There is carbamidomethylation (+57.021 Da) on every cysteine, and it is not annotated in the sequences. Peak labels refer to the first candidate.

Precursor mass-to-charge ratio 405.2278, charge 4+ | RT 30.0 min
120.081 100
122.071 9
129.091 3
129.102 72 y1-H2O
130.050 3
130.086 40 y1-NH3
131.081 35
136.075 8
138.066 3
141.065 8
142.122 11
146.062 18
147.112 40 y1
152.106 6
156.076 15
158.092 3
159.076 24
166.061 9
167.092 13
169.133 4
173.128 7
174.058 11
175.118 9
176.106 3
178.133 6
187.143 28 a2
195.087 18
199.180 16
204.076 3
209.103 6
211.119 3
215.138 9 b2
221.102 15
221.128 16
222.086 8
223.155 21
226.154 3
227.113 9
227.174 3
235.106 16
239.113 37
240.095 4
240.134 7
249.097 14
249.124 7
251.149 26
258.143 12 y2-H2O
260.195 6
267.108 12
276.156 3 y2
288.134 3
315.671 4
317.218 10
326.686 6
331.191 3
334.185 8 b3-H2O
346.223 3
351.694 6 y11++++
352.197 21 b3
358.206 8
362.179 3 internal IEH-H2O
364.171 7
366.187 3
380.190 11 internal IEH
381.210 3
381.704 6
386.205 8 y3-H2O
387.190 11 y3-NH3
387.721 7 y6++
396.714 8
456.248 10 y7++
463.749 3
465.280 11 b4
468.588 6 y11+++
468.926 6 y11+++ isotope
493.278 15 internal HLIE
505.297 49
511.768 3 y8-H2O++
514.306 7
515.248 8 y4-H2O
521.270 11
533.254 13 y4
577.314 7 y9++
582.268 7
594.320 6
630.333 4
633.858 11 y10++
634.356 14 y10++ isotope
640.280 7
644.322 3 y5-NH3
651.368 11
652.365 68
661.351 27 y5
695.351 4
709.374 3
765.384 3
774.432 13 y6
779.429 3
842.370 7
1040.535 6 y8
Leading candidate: LTHLIEHLKEQEK
Confidence: 99%
PTMs: none
Molecular formula: C72H120N20O22
Backbone bonds with an ion: 10 of 12
Protein match: Pericentriolar material 1 protein (Pcm1, Q9R0L6)
Residues: 239-251
Neutral mass: 1616.882 Da
Stretches of unproven order: L1-T2, E10-Q11

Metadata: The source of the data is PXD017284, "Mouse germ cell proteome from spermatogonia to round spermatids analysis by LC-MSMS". The material is from Mus musculus. The sample: material: male germ cells; fraction: fraction 3. The digest was prepared with trypsin. Tandem mass spectra were obtained on Q Exactive HF by means of HCD fragmentation.